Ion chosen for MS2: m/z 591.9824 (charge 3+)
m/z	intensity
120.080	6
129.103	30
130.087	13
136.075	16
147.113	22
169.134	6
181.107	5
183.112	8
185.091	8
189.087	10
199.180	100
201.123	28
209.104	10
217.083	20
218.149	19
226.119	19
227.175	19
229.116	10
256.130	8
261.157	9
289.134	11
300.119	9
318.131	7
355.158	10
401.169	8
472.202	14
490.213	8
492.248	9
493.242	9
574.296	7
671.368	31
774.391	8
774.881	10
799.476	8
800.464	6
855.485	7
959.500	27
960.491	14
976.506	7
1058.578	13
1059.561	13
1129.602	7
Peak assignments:
- 147.113: y1
- 218.149: y2
- 671.368: y6
- 799.476: y7
- 959.500: y8
- 1058.578: y9
- 1129.602: y10
- 774.391: y14++
- 227.175: b2
- 129.103: y1-H2O
- 130.087: y1-NH3
- 201.123: y2-NH3
- 199.180: a2
- 189.087: int. SE-CO
- 217.083: int. SE
- 289.134: int. C[Carbamidomethyl]K
- 300.119: int. SET-H2O
- 318.131: int. SET
Candidate: LISETTAVC[Carbamidomethyl]KPEQVAK
ID confidence: firm, 99%
Precursor mass error: -5.0 ppm
Bond coverage: 8 of 15
Source protein: 3-dehydrosphinganine reductase (Kdsr, A0A8I6AMK1)
Protein positions: 237-252
Residues the ladder does not order: S3-T6, P11-V14

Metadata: Biological source: Rattus norvegicus. Digestion enzyme: trypsin. Spectra were acquired on Q Exactive.